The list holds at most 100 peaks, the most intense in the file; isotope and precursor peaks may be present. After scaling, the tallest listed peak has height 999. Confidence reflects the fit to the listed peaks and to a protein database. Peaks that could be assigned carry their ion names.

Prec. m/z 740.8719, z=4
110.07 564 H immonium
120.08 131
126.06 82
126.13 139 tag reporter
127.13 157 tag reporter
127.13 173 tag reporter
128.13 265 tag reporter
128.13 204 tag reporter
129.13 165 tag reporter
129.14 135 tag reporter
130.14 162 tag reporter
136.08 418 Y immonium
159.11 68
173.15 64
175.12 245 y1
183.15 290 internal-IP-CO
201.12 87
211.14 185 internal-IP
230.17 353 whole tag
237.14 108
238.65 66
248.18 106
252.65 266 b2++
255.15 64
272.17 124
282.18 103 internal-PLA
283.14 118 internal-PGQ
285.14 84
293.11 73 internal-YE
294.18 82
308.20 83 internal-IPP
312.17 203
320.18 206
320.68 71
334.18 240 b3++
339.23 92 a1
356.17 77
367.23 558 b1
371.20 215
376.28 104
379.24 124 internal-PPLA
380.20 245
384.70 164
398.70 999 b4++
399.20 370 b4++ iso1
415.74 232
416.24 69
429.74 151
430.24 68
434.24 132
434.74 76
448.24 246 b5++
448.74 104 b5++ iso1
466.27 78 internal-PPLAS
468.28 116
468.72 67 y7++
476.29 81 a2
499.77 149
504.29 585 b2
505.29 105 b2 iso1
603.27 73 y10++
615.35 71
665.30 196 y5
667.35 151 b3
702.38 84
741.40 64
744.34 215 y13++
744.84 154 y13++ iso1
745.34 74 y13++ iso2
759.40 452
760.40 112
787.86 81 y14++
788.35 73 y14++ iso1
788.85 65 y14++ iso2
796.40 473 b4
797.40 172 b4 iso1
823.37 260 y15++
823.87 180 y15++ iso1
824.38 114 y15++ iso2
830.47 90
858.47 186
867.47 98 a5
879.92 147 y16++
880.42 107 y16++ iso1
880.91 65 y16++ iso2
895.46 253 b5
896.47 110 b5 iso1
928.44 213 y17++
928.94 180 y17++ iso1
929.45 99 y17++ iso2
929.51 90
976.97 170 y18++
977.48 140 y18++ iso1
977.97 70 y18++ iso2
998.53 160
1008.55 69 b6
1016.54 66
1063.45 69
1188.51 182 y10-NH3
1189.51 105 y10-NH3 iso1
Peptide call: (+229.16)-HHYEVIPPLASPGQPGDRN(+0.98)C(+57.02)TTQR
Probability: 0.90
Close rivals: (+229.16)-HHYEVIPPLASPGQPGDRNC(+57.02)TTQ(+0.98)R (0.05)
These differ only in where the modification sits.
Modified residues: a TMT 6/10/11-plex tag on the N-terminus, deamidation on N19 and carbamidomethylation on C20
Elemental formula: C124[13C]4H199N38[15N]O40S
Calculated monoisotopic mass: 2959.4562 Da
Error: +0.8 ppm
Explained intensity: 72%
Species: Mus musculus

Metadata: The sample under study is from Mus musculus. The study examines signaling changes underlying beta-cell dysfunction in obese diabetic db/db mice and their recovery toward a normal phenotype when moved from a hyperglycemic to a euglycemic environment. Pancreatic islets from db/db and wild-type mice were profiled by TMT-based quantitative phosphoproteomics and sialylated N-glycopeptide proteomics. Sample conditions: strain: C57BL/6J; material: pancreatic islets.